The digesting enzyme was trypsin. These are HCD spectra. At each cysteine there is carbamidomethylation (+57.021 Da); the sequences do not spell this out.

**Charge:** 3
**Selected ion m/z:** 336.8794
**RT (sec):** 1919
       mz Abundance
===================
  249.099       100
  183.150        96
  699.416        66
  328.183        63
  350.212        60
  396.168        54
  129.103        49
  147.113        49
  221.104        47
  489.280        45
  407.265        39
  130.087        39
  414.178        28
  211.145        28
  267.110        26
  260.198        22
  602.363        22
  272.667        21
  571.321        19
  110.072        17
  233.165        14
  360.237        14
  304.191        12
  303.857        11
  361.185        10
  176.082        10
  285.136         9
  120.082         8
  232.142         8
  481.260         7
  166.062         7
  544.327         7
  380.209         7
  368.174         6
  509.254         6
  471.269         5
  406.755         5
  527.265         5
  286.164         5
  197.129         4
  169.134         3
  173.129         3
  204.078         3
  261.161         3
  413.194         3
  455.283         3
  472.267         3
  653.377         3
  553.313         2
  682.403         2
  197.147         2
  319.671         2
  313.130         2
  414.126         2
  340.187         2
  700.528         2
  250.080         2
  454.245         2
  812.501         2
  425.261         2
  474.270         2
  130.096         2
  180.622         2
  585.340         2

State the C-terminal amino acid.
K (lysine).

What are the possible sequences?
{"VPLPIEGRK": 0.99}

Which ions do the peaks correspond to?
  699.42 y6
  350.21 y6++
  129.10 y1-H2O
  147.11 y1
  489.28 y4
  407.27 b4
  130.09 y1-NH3
  602.36 y5
  360.24 y3
  304.19 y8+++ 13C
  303.86 y8+++
  471.27 y4-H2O
  406.76 y7++
  197.13 b2
  169.13 a2
  455.28 y8++
  553.31 PIEGR internal
  340.19 PIE internal
  812.50 y7
  180.62 y3++
  585.34 y5-NH3